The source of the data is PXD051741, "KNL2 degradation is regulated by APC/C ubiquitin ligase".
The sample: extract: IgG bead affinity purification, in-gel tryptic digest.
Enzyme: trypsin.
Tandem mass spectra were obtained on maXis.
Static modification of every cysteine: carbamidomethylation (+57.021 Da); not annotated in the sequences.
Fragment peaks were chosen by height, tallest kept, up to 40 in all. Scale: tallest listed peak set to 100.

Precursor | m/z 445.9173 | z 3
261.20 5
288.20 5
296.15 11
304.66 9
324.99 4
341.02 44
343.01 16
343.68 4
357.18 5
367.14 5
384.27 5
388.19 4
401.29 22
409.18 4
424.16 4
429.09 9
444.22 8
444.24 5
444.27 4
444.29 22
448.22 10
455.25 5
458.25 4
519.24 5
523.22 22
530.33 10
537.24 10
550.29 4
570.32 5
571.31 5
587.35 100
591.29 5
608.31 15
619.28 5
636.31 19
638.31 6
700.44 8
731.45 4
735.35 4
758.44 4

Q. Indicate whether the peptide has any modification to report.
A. Negative.

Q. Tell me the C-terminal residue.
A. Arginine, symbol R.

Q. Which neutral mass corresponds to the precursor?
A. Neutral mass: 1334.730 Da; formula: (m/z − 1.00728) × 3.

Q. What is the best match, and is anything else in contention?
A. VGHDNLIGEIIR [almost certain]

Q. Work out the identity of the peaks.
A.
y2+	288.20
internal-HDN	367.14
y3-NH3+	384.27
y3+	401.29
b4+	409.18
internal-GHDN	424.16
b5+	523.22
y4+	530.33
y5-NH3+	570.32
y5+	587.35
a6+	608.31
b6-NH3+	619.28
b6+	636.31
y6+	700.44

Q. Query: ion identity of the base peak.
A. m/z 587.35 is identified as y5+, representing the last 5 residues (GEIIR), charge 1+.

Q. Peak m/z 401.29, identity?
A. m/z 401.29 is assigned as y3+, that is, the last 3 residues (IIR), charge 1+.